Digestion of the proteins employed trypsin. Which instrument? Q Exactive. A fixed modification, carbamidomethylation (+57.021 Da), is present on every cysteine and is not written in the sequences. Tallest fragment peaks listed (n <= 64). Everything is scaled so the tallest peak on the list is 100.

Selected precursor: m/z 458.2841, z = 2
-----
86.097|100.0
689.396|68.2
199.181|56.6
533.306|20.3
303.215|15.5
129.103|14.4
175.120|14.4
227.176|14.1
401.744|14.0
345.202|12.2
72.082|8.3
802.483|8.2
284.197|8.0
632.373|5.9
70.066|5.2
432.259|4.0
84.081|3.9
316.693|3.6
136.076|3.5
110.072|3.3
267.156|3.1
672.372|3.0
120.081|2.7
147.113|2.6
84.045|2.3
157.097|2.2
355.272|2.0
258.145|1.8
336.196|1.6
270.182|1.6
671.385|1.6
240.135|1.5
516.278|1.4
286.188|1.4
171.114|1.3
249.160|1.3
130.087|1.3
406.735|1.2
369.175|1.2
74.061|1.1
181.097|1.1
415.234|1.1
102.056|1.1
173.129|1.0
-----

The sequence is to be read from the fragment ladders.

Precursor m/z = 458.2841, charge = 2+, neutral mass = 914.554 Da.

The y ladder begins at 19.018 (water plus a proton) and is read from the C-terminus:
y1 175.120: +156.102 = R
y2 303.215: +128.095 = K
y3 432.259: +129.044 = E
y4 533.306: +101.047 = T
y5 632.373: +99.067 = V
y6 689.396: +57.023 = G
y7 802.483: +113.087 = L/I
From the end of the y ladder to the whole peptide (MH+): 113.08 = L/I

b ladder from the N-terminus, baseline proton = 1.007:
b2 227.176: +226.169 = perhaps L/I + L/I
b3 284.197: +57.021 = G

The peptide assignment is LLGVTEKR, for which the calculated mass is 914.555 Da. Telling L from I takes more than these masses.

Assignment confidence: almost certain
Assignments:
mz,ion
72.082,immonium V
74.061,immonium T
84.045,immonium E-18
84.081,immonium K-17
86.097,immonium L/I
102.056,immonium E
129.103,GV-28 internal
157.097,GV internal
171.114,LG internal
175.120,y1
199.181,a2
227.176,b2
240.135,EK-18 internal
258.145,EK internal
267.156,y4^2
270.182,LGV internal
284.197,b3
286.188,y2-17
303.215,y2
316.693,y5^2
336.196,y6-18^2
345.202,y6^2
401.744,y7^2
415.234,y3-17
432.259,y3
516.278,y4-17
533.306,y4
632.373,y5
671.385,y6-18
672.372,y6-17
689.396,y6
802.483,y7